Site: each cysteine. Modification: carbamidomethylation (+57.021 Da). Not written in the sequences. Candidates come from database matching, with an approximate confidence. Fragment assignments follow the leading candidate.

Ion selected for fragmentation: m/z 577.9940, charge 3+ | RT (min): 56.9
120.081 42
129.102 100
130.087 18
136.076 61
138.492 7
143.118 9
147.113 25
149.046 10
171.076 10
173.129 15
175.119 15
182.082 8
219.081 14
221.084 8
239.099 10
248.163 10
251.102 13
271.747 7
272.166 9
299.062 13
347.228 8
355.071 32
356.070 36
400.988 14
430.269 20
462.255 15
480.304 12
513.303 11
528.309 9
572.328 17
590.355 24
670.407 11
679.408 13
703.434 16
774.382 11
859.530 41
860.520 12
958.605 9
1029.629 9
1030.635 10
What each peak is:
| m/z | ion |
|---|---|
| 147.11 | y1 +K |
| 248.16 | y2 +T |
| 347.23 | y3 +V |
| 462.26 | y4 +D |
| 590.36 | y5 +K |
| 703.43 | y6 +I |
| 859.53 | y8 +GV |
| 430.27 | y8(2+) |
| 958.61 | y9 +V |
| 1029.63 | y10 +A |
| 679.41 | y13(2+) +QTV |
| 774.38 | b7 |
| 129.10 | y1-H2O |
| 130.09 | y1-NH3 |
| 670.41 | y13-H2O(2+) |
| 219.08 | a2 |
| 572.33 | precursor-NH3(3+) |
| 1030.64 | y10+i |
Rank 1: DMKQTVAVGVIKDVTK
Confidence in the match: very high, 99%
Modified residues: none; Calculated mass: 1730.9601 Da; Explained intensity: 50%; Bonds covered: 10 of 15; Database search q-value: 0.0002; Measured neutral mass: 1730.960 Da; Residues the ladder does not order: D1-K3, Q4-V6, G9-V10

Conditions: Protein digestion was performed with trypsin. The measurements were made on Q Exactive HF.